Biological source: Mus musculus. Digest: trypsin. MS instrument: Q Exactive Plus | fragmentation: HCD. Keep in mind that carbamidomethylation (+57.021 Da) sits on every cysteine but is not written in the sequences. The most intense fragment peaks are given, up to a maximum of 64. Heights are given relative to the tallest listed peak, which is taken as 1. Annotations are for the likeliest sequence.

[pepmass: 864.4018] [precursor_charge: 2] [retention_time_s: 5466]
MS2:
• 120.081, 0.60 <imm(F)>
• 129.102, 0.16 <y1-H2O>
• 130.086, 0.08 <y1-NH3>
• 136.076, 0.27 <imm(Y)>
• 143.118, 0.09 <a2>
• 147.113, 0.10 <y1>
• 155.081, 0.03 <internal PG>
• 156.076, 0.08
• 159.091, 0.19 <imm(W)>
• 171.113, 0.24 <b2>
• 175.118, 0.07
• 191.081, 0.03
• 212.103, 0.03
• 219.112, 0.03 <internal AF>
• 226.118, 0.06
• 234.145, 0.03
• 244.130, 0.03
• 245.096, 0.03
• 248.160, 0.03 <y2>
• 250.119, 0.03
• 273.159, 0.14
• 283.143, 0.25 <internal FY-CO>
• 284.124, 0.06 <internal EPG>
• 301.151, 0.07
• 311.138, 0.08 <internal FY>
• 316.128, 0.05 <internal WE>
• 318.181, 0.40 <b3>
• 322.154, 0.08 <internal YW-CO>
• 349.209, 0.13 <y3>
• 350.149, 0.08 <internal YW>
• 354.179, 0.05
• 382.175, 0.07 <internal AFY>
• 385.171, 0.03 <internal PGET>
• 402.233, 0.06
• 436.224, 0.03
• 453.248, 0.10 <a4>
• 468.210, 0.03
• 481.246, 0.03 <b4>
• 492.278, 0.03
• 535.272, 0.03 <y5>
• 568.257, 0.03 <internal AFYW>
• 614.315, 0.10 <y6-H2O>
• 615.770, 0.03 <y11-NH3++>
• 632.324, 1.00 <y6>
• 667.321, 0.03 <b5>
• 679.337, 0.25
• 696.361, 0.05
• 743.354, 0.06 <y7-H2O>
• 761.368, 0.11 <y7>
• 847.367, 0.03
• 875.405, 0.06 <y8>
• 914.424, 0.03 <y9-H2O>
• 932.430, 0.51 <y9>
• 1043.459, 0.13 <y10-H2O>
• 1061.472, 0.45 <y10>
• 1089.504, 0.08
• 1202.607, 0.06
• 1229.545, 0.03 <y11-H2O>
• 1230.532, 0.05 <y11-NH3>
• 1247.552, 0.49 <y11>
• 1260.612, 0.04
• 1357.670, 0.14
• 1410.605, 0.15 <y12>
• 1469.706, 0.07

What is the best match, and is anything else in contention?
VAFYWEGNEPGETTK [very high, 99%]

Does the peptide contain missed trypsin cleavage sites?
None.

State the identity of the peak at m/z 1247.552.
Ion y11 is the peak at m/z 1247.552: the last 11 residues (WEGNEPGETTK), charge 1+.

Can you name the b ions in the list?
b2, b3, b4 and b5.

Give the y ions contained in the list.
y1, y2, y3, y5, y6, y7, y8, y9, y10, y11 and y12.